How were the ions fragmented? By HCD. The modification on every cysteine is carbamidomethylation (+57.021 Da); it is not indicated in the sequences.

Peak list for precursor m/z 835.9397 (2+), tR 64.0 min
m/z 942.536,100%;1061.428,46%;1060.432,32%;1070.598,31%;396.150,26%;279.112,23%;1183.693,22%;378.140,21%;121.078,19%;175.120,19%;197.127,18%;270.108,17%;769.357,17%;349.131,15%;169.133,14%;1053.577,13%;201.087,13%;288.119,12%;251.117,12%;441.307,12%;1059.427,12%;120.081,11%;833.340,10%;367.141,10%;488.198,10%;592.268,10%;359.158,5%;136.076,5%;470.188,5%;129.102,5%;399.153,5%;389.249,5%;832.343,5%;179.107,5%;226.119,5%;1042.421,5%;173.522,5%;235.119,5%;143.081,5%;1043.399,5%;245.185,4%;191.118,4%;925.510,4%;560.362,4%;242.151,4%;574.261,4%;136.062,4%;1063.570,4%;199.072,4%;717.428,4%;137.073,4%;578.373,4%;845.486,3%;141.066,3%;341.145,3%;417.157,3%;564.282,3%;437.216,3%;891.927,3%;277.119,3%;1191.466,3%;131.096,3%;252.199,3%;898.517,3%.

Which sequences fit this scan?
ASEAEIQPQTQVTLR
Confidence: 99%
Runners-up: none found

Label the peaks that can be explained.
942.536 = y8, 1070.598 = y9, 1183.693 = y10, 175.120 = y1, 270.108 = b3-H2O, 1053.577 = y9-NH3, 288.119 = b3, 488.198 = b5, 359.158 = b4, 470.188 = b5-H2O, 389.249 = y3, 925.510 = y8-NH3, 717.428 = y6, 845.486 = y7, 141.066 = b2-H2O, 341.145 = b4-H2O

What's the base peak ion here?
m/z 942.536 is due to y8, that is, the last 8 residues (PQTQVTLR), charge 1+.

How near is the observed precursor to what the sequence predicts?
Referenced to the computed m/z of 835.9390, the error is +0.8 ppm.

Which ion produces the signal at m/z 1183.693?
Assignment for m/z 1183.693: y10, i.e. the last 10 residues (IQPQTQVTLR), charge 1+.

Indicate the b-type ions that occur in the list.
b3, b4 and b5.